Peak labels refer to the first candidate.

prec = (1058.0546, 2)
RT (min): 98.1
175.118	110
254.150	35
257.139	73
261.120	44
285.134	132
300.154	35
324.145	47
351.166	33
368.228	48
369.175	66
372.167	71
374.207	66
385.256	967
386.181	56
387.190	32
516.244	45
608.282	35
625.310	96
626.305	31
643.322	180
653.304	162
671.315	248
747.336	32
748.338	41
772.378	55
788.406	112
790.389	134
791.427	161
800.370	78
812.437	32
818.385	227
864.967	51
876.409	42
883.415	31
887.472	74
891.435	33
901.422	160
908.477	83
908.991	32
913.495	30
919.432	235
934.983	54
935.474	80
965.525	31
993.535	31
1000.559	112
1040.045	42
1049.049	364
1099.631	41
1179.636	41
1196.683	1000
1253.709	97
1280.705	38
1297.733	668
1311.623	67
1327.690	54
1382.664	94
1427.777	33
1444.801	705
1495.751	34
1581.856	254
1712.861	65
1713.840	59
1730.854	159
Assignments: 175.118 -> y1 +R, 385.256 -> y3 +PI, 788.406 -> y6 +C(+57.02)KD, 887.472 -> y7 +V, 1000.559 -> y8 +L, 1099.631 -> y9 +V, 1196.683 -> y10 +P, 1297.733 -> y11 +T, 1444.801 -> y12 +F, 1581.856 -> y13 +H, 791.427 -> y13^2, 864.967 -> y14^2 +F, 908.477 -> y15^2 +S, 993.535 -> y17^2 +GI, 300.154 -> b3 +EGI, 387.190 -> b4 +S, 671.315 -> b6 +FH, 818.385 -> b7 +F, 919.432 -> b8 +T, 1327.690 -> b12, 1730.854 -> b15 +C(+57.02)KD, 368.228 -> y3-NH3, 1280.705 -> y11-NH3, 1427.777 -> y12-NH3, 369.175 -> b4-H2O, 516.244 -> b5-H2O, 653.304 -> b6-H2O, 800.370 -> b7-H2O, 901.422 -> b8-H2O, 1712.861 -> b15-H2O, 1713.840 -> b15-NH3, 643.322 -> a6, 790.389 -> a7, 891.435 -> a8, 1049.049 -> prec-H2O^2, 257.139 -> FH-CO internal, 285.134 -> FH internal, 372.167 -> SFH internal, 386.181 -> HFT internal
Possible sequences:
  EGISFHFTPVLVC(+57.02)KDPIR: 99%
PTMs: carbamidomethylation on C13
Monoisotopic mass: 2114.0983 Da
Precursor error: -1.7 ppm
Intensity explained: 85%
Cleavages seen: 13 of 17
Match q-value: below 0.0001
Source protein: ADP-dependent glucokinase (ADPGK, Q9BRR6)
Position in protein: 458-475
Protein's organism: Homo sapiens
Residues whose order the peaks leave open: G2-I3, C13-D15, P16-I17

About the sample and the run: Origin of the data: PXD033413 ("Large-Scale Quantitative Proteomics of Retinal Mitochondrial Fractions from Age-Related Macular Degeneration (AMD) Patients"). Sample organism: Homo sapiens. Recorded for this sample: material: retinal pigment epithelium, organelle-enriched fraction; clinical group: early AMD (Minnesota Grading System stage 2). The digesting enzyme was trypsin. These spectra were measured on Orbitrap Fusion Lumos.